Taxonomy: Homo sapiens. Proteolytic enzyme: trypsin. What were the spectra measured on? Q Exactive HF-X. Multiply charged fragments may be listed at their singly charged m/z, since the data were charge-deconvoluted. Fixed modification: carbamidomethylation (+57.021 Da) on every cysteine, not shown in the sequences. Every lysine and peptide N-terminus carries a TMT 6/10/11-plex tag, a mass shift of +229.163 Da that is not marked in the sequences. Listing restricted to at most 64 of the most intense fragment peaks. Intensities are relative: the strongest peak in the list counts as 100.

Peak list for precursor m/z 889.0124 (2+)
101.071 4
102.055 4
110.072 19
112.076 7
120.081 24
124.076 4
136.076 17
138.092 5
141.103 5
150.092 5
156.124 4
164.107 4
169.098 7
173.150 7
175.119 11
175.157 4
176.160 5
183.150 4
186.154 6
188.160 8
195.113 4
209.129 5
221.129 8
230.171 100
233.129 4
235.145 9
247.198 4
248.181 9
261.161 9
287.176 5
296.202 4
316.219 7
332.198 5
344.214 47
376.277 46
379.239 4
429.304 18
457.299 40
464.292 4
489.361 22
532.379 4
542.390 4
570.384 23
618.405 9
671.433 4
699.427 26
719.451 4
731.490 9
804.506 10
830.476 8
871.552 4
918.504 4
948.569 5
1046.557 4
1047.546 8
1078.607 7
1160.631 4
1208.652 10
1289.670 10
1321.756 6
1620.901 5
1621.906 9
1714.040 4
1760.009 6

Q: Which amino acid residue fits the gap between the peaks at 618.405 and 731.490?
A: Measured gap 113.085 versus residue mass 113.084: a match to leucine or isoleucine (L/I).

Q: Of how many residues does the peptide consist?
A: Its length is 11 residues.

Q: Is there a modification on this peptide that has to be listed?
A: No modifications to list.

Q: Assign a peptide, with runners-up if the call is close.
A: {"NLIEMSELEIK": "99%"}

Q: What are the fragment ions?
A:
m/z 376.277: y1
m/z 489.361: y2
m/z 618.405: y3
m/z 731.490: y4
m/z 1078.607: y7
m/z 344.214: b1
m/z 457.299: b2
m/z 570.384: b3
m/z 699.427: b4
m/z 316.219: a1
m/z 429.304: a2
m/z 542.390: a3
m/z 671.433: a4
m/z 102.055: imm E
m/z 230.171: whole tag

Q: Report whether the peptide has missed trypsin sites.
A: The peptide contains none.

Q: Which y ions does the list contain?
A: y1, y2, y3, y4 and y7.